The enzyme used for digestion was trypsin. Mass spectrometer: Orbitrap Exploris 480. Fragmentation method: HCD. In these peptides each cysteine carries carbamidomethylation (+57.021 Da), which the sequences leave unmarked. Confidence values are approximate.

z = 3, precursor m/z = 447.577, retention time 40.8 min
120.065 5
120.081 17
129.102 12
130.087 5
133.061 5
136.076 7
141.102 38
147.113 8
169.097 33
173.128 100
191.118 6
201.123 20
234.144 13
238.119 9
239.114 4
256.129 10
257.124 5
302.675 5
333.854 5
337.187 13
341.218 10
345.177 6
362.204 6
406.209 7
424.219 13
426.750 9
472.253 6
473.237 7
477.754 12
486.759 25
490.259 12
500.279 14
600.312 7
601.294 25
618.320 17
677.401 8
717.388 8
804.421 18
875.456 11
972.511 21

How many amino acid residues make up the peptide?
It contains 13 residues.

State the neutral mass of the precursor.
First m/z − 1.00728, then × 3: 1339.709 Da.

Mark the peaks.
- a2+, 173.128
- internal-PA-CO, 141.102
- internal-PA, 169.097
- y9++, 486.759
- y5-NH3+, 601.294
- y9+, 972.511
- b2+, 201.123
- y7+, 804.421
- y5+, 618.320
- internal-PAPA, 337.187
- internal-PAPAS, 424.219
- y2+, 234.144
- y1-H2O+, 129.102
- y9-H2O++, 477.754
- y4+, 490.259
- y8+, 875.456
- internal-PAS, 256.129
- internal-PAS-H2O, 238.119
- y6+, 717.388
- y1+, 147.113
- y5-H2O+, 600.312
- y4-NH3+, 473.237
- y4-H2O+, 472.253
- y3-NH3+, 345.177
- y3+, 362.204
- internal-QQ, 257.124
- y1-NH3+, 130.087

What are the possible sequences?
SLPAPASVQQQSK [0.99]

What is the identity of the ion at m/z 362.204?
m/z 362.204 is assigned as y3+, that is, the last 3 residues (QSK), charge 1+.

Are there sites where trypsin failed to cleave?
Zero.

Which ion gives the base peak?
Assignment for m/z 173.128: a2+, i.e. the first 2 residues (SL), charge 1+, minus CO.